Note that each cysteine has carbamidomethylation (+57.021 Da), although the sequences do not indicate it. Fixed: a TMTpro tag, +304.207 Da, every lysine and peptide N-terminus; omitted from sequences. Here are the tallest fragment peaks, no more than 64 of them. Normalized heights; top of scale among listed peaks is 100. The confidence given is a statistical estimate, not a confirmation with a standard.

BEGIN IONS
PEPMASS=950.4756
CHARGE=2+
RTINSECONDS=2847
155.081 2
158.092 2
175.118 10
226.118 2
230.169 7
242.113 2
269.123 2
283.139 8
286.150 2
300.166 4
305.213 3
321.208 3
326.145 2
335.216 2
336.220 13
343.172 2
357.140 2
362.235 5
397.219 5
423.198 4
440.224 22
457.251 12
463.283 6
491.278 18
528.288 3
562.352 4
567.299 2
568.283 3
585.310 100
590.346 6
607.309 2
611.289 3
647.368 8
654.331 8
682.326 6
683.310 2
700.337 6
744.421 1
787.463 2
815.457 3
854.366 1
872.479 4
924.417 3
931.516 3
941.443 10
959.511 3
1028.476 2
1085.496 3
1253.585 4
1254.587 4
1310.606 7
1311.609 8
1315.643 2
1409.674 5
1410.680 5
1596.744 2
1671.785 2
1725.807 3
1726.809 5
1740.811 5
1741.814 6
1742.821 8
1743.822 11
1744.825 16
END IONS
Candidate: GEVGPAGSPGSN[Deamidated]GAPGQR (prob. 99%)
Elemental formula: C72[13C]7H127N23[15N]2O29
Monoisotopic mass: 1898.9407 Da
Mass error: -2.1 ppm
Explained intensity: 71%
Cleavages seen: 13 of 17
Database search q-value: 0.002
Protein match: Collagen alpha-1(III) chain (COL3A1, P02461)
Location: 351-368
Observed mass: 1898.937 Da
Peak assignments:
175.12 y1+
457.25 y4+
528.29 y5+
585.31 y6+
700.34 y7+
941.44 y10+
1028.48 y11+
1085.50 y12+
1253.59 y14+
1310.61 y15+
1409.67 y16+
362.24 b1+
491.28 b2+
590.35 b3+
647.37 b4+
744.42 b5+
815.46 b6+
872.48 b7+
959.51 b8+
1315.64 b12+
158.09 y1-NH3+
286.15 y2-NH3+
343.17 y3-NH3+
440.22 y4-NH3+
568.28 y6-NH3+
683.31 y7-NH3+
924.42 y10-NH3+
463.28 a2+
562.35 a3+
787.46 a6+
931.52 a8+
155.08 internal GP
226.12 internal GPA
242.11 internal GSP
283.14 internal PGQ
357.14 internal PGSN[Deamidated]
305.21 intact tag
1254.59 y14+ M+1
1311.61 y15+ M+1
1410.68 y16+ M+1

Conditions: Organism: Homo sapiens. The sample: strain: IMR-90; material: lung fibroblast culture supernatant (secretome); method: TMT multiplexed, Orbitrap Fusion Lumos; extract: tryptic peptides. The proteins had been digested by trypsin.